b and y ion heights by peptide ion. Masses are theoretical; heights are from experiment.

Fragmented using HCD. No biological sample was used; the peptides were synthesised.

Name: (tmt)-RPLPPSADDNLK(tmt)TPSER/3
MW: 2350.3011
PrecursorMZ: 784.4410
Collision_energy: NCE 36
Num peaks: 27
175.119 66 y1
304.162 7 y2
347.234 3 b4^2
386.271 69 b1
473.780 7 y6^2
488.246 21 y4
530.322 3 y7^2
532.309 10 b8^2
587.343 100 y8^2
589.294 10 y5
589.822 14 b9^2
596.408 7 b3
644.857 55 y9^2
646.843 10 b10^2
702.370 7 y10^2
703.385 7 b11^2
829.931 10 y13^2
878.457 76 y14^2
882.014 14 b12^2
932.538 10 b13^2
934.999 7 y15^2
946.552 7 y6
983.526 34 y16^2
1063.610 38 b8
1089.102 34 b16^2
1173.679 7 y8
1178.637 41 b9

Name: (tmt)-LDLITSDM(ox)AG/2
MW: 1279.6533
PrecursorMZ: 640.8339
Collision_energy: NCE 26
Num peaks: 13
147.076 9 y2
294.112 17 y3
343.254 1 b1
409.139 6 y4
458.281 6 b2
496.171 5 y5
571.365 11 b3
597.218 9 y6
684.449 100 b4
785.497 49 b5
872.529 14 b6
987.556 40 b7
1134.591 7 b8

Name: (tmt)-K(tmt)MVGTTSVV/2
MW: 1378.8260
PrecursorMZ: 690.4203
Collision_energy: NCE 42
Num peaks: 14
118.086 6 y1
217.155 13 y2
437.783 45 b4^2
488.307 91 b5^2
538.831 100 b6^2
582.347 72 b7^2
587.428 29 b1
631.881 6 b8^2
718.469 18 b2
817.537 10 b3
874.558 11 b4
975.606 10 b5
1076.654 6 b6
1163.686 5 b7

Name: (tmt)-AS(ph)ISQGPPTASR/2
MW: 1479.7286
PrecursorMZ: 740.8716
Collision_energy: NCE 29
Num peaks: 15
175.119 92 y1
262.151 17 y2
301.207 84 b1
333.188 21 y3
468.206 44 b2
531.289 9 y5
581.290 17 b3
628.341 81 y6
668.322 20 b4
685.363 100 y7
796.380 32 b5
813.421 41 y8
853.402 40 b6
900.453 89 y9
1013.537 89 y10

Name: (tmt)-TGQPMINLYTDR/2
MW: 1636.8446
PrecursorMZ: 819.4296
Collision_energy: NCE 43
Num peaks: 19
175.119 99 y1
290.146 10 y2
331.218 27 b1
388.239 38 b2
391.194 16 y3
516.298 100 b3
554.257 11 y4
613.351 7 b4
667.341 9 y5
744.391 40 b5
781.384 8 y6
857.475 11 b6
894.468 5 y7
971.518 22 b7
1025.508 4 y8
1084.602 3 b8
1122.561 22 y9
1250.620 1 y10
1307.641 7 y11

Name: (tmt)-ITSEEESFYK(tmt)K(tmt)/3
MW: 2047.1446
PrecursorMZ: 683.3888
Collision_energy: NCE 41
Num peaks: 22
343.254 100 b1
376.276 99 y1
444.302 42 b2
448.802 17 y3^2
522.336 23 y4^2
531.334 26 b3
565.852 34 y5^2
630.374 13 y6^2
660.377 54 b4
694.895 17 y7^2
733.534 28 y2
759.416 13 y8^2
789.419 57 b5
802.932 21 y9^2
853.456 48 y10^2
896.597 29 y3
918.462 45 b6
1005.494 41 b7
1043.665 16 y4
1130.697 20 y5
1152.562 32 b8
1315.625 14 b9

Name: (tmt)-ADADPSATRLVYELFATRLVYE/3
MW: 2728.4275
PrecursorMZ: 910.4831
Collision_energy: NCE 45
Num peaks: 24
148.060 2 y1
301.207 10 b1
311.124 10 y2
416.234 39 b2
487.271 12 b3
557.788 3 b9^2
602.298 100 b4
614.330 2 b10^2
663.864 2 b11^2
679.377 3 y5
699.351 4 b5
745.396 3 b12^2
780.425 3 y6
786.383 8 b6
809.917 20 b13^2
851.462 5 y7
857.420 5 b7
866.459 6 b14^2
998.531 4 y8
1064.575 10 y18^2
1111.615 6 y9
1240.657 3 y10
1403.721 5 y11
1502.789 3 y12

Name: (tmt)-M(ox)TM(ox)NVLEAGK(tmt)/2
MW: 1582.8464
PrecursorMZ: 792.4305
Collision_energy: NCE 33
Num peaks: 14
376.276 34 y1
377.206 48 b1
433.297 65 y2
478.253 15 b2
504.334 100 y3
625.289 4 b3
633.377 56 y4
746.461 82 y5
838.400 11 b5
845.529 16 y6
951.484 6 b6
959.572 17 y7
1106.608 15 y8
1207.655 9 y9